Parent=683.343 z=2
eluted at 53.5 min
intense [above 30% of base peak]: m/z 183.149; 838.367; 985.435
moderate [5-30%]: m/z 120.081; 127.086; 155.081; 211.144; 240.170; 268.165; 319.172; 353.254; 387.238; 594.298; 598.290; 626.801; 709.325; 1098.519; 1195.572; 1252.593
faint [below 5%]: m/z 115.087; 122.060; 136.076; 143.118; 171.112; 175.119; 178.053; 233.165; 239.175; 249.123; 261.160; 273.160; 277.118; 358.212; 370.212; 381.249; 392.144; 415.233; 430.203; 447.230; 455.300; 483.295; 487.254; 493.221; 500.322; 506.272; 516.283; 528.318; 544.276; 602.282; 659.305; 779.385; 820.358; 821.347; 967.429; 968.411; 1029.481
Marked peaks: [(120.081, "immonium F"), (127.086, "internal-GP-CO"), (143.118, "a2"), (155.081, "internal-GP"), (171.112, "b2"), (175.119, "y1"), (183.149, "internal-PL-CO"), (211.144, "internal-PL"), (233.165, "internal-LF-CO"), (240.170, "a3"), (249.123, "internal-FE-CO"), (261.160, "internal-LF"), (268.165, "b3"), (277.118, "internal-FE"), (319.172, "y3"), (353.254, "a4"), (358.212, "internal-PLF"), (381.249, "b4"), (392.144, "internal-FED"), (415.233, "internal-GPLF"), (430.203, "y4-NH3"), (447.230, "y4"), (487.254, "internal-PLFE"), (493.221, "y8++"), (500.322, "a5"), (528.318, "b5"), (594.298, "y5"), (598.290, "y10++"), (602.282, "internal-PLFED"), (626.801, "y11++"), (709.325, "y6"), (820.358, "y7-H2O"), (821.347, "y7-NH3"), (838.367, "y7"), (967.429, "y8-H2O"), (968.411, "y8-NH3"), (985.435, "y8"), (1098.519, "y9"), (1195.572, "y10"), (1252.593, "y11")]
Plausible peptides:
* IGPLFEDFQGSR | 99%
PTMs: none | Elemental formula: C62H92N16O19 | Monoisotopic mass: 1364.6725 Da | Bonds covered: 10 of 11 | Neutral mass: 1364.671 Da | Residues whose order the peaks leave open: G10-S11

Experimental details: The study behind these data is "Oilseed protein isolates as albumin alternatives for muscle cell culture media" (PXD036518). The study tests bulk oilseed protein isolates from rapeseed, cottonseed and soybean as cheap replacements for recombinant albumin in serum-free media for bovine muscle stem cells. The isolates were characterized by shotgun proteomics to relate their protein composition to their function in culture. Conditions of this sample: organism: Brassica napus; material: rapeseed protein isolate; extract: alkaline extraction, acid precipitation, soluble at pH 7.2, ultrafiltration 3 kDa. Enzyme used for proteolysis: trypsin. The spectra come from Orbitrap Exploris 480, and fragmentation was by HCD.